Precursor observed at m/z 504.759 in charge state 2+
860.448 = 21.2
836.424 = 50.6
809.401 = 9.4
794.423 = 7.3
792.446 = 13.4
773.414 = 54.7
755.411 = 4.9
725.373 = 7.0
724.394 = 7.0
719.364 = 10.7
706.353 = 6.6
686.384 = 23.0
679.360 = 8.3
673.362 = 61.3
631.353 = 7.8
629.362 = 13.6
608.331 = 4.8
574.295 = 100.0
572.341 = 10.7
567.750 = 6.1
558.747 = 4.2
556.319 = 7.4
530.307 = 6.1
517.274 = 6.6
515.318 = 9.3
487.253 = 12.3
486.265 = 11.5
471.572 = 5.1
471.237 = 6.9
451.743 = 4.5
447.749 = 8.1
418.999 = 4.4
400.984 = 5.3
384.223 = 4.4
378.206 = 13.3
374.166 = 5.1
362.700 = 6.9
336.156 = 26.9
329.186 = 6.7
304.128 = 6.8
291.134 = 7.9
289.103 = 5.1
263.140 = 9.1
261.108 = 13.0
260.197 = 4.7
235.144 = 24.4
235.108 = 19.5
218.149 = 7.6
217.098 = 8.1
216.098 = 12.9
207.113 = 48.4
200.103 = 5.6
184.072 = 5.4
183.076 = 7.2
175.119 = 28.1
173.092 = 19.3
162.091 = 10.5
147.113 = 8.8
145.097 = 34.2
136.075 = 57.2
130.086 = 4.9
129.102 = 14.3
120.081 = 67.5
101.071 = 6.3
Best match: TAYVGENVR
Confidence in the match: 90%
PTMs: none | Calculated monoisotopic mass: 1007.5036 Da | Share of listed intensity explained: 38% | Backbone bonds with an ion: 5 of 8 | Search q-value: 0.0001 | Neutral mass: 1007.503 Da
Ions assigned:
ion	m/z
y5	574.295
y6	673.362
immonium Y	136.075
y7	836.424
a2	145.097
y1	175.119
b3	336.156
b2	173.092
y4	517.274
Likely also present: FSSGGGPGTLK/2 at m/z 504.26, with y1 147.113, b2 235.108, y2 260.197, y5 515.318, y6 572.341, y7 629.362, y8 686.384, y9 773.414, y10 860.448

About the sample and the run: Source organism: Sus scrofa. The digestion used trypsin. MS/MS acquired on Orbitrap Fusion.